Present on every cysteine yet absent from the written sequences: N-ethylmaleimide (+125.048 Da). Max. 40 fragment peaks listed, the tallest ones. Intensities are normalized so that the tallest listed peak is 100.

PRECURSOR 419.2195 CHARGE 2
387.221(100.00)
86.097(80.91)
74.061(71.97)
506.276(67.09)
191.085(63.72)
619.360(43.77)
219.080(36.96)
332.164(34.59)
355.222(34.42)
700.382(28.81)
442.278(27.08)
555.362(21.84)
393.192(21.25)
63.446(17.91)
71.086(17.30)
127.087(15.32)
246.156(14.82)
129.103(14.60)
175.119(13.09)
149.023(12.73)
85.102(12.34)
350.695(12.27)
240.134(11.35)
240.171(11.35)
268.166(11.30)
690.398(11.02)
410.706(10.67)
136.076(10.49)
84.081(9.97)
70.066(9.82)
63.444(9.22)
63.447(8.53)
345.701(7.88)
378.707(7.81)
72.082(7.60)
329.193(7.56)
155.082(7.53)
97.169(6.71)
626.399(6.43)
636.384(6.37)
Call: M(ox)AILM(ox)AR
ID confidence: near certain
Runners-up: -
Modifications: oxidation on M1 and oxidation on M5; Theoretical neutral mass: 836.4248 Da; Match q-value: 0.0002; Taxon: Drosophila melanogaster; Observed mass: 836.424 Da
Peak annotations:
387.221(100.00) <parent-CH4SO++>
86.097(80.91) <imm. L/I>
74.061(71.97) <?>
506.276(67.09) <y4>
191.085(63.72) <a2>
619.360(43.77) <y5>
219.080(36.96) <b2>
332.164(34.59) <b3>
355.222(34.42) <?>
700.382(28.81) <?>
442.278(27.08) <y4-CH4SO>
555.362(21.84) <y5-CH4SO>
393.192(21.25) <y3>
63.446(17.91) <?>
71.086(17.30) <?>
127.087(15.32) <?>
246.156(14.82) <y2>
129.103(14.60) <?>
175.119(13.09) <y1>
149.023(12.73) <?>
85.102(12.34) <?>
350.695(12.27) <?>
240.134(11.35) <?>
240.171(11.35) <?>
268.166(11.30) <b3-CH4SO>
690.398(11.02) <y6>
410.706(10.67) <parent-NH3++>
136.076(10.49) <?>
84.081(9.97) <?>
70.066(9.82) <?>
63.444(9.22) <?>
63.447(8.53) <?>
345.701(7.88) <y6++>
378.707(7.81) <?>
72.082(7.60) <?>
329.193(7.56) <y3-CH4SO>
155.082(7.53) <b2-CH4SO>
97.169(6.71) <?>
626.399(6.43) <y6-CH4SO>
636.384(6.37) <?>

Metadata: Origin (species): Drosophila melanogaster. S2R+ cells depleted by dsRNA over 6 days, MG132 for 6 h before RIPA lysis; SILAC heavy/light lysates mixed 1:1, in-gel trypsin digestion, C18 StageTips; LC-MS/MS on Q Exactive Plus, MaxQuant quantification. Protein digestion was performed with trypsin. For these measurements the instrument was Q Exactive Plus and fragmentation was done by HCD.